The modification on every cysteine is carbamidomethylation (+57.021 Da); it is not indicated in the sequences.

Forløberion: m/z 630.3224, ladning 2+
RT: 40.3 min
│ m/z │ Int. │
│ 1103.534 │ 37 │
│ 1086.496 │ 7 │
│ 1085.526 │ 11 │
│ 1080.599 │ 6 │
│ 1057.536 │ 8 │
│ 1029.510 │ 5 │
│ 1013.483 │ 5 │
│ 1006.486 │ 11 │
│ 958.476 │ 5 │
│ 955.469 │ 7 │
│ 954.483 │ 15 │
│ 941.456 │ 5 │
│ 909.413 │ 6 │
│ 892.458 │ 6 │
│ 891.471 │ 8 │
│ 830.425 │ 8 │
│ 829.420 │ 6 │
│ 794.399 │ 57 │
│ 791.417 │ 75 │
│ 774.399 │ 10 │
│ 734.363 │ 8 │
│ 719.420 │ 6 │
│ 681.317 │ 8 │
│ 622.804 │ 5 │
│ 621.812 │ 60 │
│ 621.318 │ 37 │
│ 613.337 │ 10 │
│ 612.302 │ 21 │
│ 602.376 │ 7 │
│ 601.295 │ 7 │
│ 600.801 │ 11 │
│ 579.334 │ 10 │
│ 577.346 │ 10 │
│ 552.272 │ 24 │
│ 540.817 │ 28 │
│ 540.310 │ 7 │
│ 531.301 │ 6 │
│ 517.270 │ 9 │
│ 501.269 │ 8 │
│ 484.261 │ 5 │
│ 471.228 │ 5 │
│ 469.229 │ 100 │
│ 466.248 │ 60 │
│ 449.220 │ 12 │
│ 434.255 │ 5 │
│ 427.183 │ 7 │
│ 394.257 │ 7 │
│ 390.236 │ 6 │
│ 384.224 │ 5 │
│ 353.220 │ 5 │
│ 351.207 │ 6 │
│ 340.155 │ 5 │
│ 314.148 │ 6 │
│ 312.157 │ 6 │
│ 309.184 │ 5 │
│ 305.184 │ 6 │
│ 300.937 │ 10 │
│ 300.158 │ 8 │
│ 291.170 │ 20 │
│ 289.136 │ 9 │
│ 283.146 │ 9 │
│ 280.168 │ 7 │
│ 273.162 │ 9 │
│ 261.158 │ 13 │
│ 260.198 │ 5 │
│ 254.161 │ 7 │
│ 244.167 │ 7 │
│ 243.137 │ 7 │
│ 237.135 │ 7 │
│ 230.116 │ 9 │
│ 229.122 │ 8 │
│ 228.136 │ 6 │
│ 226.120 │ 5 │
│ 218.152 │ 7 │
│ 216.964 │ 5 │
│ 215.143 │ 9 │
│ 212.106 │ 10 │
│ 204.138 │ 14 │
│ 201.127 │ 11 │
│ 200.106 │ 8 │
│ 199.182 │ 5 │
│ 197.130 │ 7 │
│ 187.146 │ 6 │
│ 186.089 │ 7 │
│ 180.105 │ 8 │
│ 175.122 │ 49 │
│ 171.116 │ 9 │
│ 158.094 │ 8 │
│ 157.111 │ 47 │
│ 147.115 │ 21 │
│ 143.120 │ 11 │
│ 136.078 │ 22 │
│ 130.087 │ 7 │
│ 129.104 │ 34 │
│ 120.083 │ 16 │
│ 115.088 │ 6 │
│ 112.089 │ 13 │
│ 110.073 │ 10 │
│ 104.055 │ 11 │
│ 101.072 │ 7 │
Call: RPPDLPDYMR (99%)
Calculated mass: 1258.6128 Da | Matched intensity: 53% | Protein match: Deglycase general stress protecting enzyme (pfpI, A0A1D2L6T8) | Position in protein: 156-165 | Protein's organism: Brochothrix thermosphacta | Order not shown by the fragments: P3-D4, P6-D7
Interpreted peaks:
imm. M	104.055
imm. R-NH3	112.089
imm. Y	136.078
y1-H2O	157.111
y1-NH3	158.094
y1	175.122
internal DL-CO	201.127
internal DL	229.122
b2-NH3	237.135
y2-NH3	289.136
b4-NH3	449.220
b4	466.248
y3	469.229
y9(2+)	552.272
b5	579.334
prec-H2O(2+)	621.318
prec-NH3(2+)	621.812
y5	681.317
b7	791.417
y6	794.399
b8	954.483
y8	1006.486
a9	1057.536
b9	1085.526
y9	1103.534

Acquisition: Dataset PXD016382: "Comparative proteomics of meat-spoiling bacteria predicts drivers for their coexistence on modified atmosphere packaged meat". Sample details: material: bacterial cells; medium: meat simulation medium; time: exponential growth phase. The sample was digested using trypsin. Spectra from Q Exactive HF-X, fragmentation method HCD.